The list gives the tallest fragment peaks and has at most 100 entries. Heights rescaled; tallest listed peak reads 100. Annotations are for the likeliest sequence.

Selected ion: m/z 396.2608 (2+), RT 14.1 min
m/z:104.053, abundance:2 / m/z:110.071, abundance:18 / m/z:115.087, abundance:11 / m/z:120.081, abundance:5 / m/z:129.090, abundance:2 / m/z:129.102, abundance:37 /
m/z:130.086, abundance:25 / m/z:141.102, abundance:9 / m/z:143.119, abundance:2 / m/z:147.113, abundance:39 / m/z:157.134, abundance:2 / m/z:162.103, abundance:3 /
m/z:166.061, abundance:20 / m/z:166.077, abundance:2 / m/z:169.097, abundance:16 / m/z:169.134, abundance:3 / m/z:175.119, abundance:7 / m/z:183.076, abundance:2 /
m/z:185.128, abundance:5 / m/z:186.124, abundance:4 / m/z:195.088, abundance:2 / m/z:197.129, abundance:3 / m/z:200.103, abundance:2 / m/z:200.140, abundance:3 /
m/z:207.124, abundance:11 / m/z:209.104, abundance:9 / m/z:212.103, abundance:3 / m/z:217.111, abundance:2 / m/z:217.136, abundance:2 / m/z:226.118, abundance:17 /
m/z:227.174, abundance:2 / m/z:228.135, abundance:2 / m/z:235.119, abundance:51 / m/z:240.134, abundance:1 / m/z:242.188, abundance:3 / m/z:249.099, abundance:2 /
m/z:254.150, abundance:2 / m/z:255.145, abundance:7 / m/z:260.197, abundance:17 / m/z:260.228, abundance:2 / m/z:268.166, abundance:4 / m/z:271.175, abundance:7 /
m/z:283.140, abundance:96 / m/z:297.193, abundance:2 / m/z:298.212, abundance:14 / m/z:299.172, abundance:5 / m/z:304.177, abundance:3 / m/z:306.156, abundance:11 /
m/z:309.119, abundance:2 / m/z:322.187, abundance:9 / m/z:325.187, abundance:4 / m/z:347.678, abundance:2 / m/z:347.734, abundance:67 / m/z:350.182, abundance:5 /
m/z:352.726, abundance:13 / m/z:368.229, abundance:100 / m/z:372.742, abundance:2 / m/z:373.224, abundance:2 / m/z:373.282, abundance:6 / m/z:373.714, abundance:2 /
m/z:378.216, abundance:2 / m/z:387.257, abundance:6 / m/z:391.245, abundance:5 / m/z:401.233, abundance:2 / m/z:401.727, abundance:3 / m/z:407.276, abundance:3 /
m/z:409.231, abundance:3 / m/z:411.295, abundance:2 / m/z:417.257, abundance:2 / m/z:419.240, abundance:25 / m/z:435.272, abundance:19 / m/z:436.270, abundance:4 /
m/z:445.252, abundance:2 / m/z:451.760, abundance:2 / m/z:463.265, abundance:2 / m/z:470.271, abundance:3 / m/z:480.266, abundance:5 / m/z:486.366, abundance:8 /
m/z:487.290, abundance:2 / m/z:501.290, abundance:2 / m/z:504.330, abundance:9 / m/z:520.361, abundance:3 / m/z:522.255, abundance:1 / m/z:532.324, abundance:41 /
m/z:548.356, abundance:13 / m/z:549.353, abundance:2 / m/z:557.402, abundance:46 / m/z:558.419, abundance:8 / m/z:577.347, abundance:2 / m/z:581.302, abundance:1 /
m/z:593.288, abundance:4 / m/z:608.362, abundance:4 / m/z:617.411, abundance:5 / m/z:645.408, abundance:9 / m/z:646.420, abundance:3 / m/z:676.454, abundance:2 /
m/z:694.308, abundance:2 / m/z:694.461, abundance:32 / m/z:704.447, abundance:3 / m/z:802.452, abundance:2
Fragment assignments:
147.11 → y1
260.20 → y2
373.28 → y3
486.37 → y4
557.40 → y5
694.46 → y6
347.73 → y6(2+)
235.12 → b2
306.16 → b3
419.24 → b4
532.32 → b5
645.41 → b6
129.10 → y1-H2O
130.09 → y1-NH3
242.19 → y2-H2O
217.11 → b2-H2O
401.23 → b4-H2O
207.12 → a2
391.25 → a4
504.33 → a5
617.41 → a6
387.26 → precursor-H2O(2+)
157.13 → internal AL-CO
185.13 → internal AL
209.10 → internal HA
227.17 → internal LL
298.21 → internal ALL
322.19 → internal HAL
411.30 → internal ALLL
435.27 → internal HALL
110.07 → immonium H
Possible identities:
* PHALLLK: firm
Elemental formula: C38H66N10O8 | Calculated mass: 790.5065 Da | Bond coverage: 6 of 6 | Species: Akkermansia muciniphila | Residues whose order the peaks leave open: none

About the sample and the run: Source organism: Akkermansia muciniphila ATCC BAA-835. Recorded for this sample: strain: MucT (ATCC BAA-835); material: cells; medium: basal medium; treatment: vehicle control; time: 12 h. Digestion protease: trypsin. Which instrument and fragmentation? Orbitrap Exploris 480 and HCD.